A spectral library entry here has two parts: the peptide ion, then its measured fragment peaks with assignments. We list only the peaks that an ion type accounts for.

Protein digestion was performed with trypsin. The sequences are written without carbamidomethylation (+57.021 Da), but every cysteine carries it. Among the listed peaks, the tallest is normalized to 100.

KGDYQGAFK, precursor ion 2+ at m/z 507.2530
    (120.080 2.6) immonium F
    (129.103 7.4) y1-H2O
    (147.111 5.2) y1
    (294.181 8.7) y2
    (301.147 3.2) b3
    (422.237 6.7) y4
    (550.307 2.3) y5
    (649.285 2.0) b6
    (703.315 2.8) b7-NH3
    (720.345 2.7) b7
    (828.403 2.4) y7
    (850.388 2.3) b8-NH3
    (867.408 7.7) b8
    (885.417 25.1) y8
    (1013.503 100.0) precursor
Probability correct: 0.99

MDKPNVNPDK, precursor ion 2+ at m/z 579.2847
    (84.081 22.8) immonium K-NH3
    (101.108 1.6) immonium K
    (104.053 20.3) immonium M
    (129.102 100.0) y1-H2O
    (130.086 8.5) y1-NH3
    (147.113 15.6) y1
    (212.103 9.1) internal PN
    (213.087 6.0) internal PD
    (219.080 5.7) a2
    (244.129 20.8) y2-H2O
    (247.075 4.4) b2
    (262.140 5.2) y2
    (311.170 7.7) internal PNV
    (341.181 3.7) y3-H2O
    (357.161 1.8) b3-H2O
    (359.193 22.6) y3
    (375.171 1.4) b3
    (392.201 3.6) y7++
    (425.215 18.2) internal PNVN
    (447.739 4.7) y8-NH3++
    (456.254 19.2) y8++
    (473.235 11.2) y4
    (513.764 3.5) y9++
    (570.276 1.6) precursor-H2O++
    (570.773 3.7) precursor-NH3++
    (572.305 4.5) y5
    (637.295 1.6) internal PNVNPD
    (685.330 4.8) b6
    (686.343 5.6) y6
    (765.385 3.8) y7-H2O
    (766.373 4.3) y7-NH3
    (783.400 60.7) y7
    (799.375 3.8) b7
    (911.491 3.9) y8
    (1026.529 6.3) y9
Probability correct: 0.99

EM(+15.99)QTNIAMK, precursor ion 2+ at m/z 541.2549
    (84.044 15.4) immonium E-H2O
    (84.081 49.7) immonium K-NH3
    (86.097 97.5) immonium L/I
    (101.071 40.0) immonium Q
    (102.055 11.6) a1
    (129.102 84.1) y1-H2O
    (130.086 33.7) y1-NH3
    (147.113 100.0) y1
    (213.086 19.8) b2-CH4SO
    (259.073 43.7) b2-H2O
    (278.151 49.9) y2
    (349.189 50.7) y3
    (462.274 12.0) y4
    (576.318 16.0) y5
    (677.359 16.5) y6
    (788.393 19.2) y7-NH3
    (805.424 20.0) y7
Probability correct: 0.99

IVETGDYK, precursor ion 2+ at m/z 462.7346
    (129.102 2.3) y1-H2O
    (136.074 1.1) immonium Y
    (147.112 2.1) y1
    (185.163 32.6) a2
    (213.157 17.9) b2
    (229.116 1.7) internal VE
    (274.102 3.0) internal TGD
    (292.164 1.8) y2-H2O
    (310.175 22.5) y2
    (342.200 2.1) b3
    (403.144 1.7) internal ETGD
    (425.198 2.0) y3
    (482.226 5.7) y4
    (583.268 17.9) y5
    (694.302 18.5) y6-H2O
    (712.312 100.0) y6
    (793.371 1.1) y7-H2O
    (811.384 32.0) y7
Probability correct: 0.99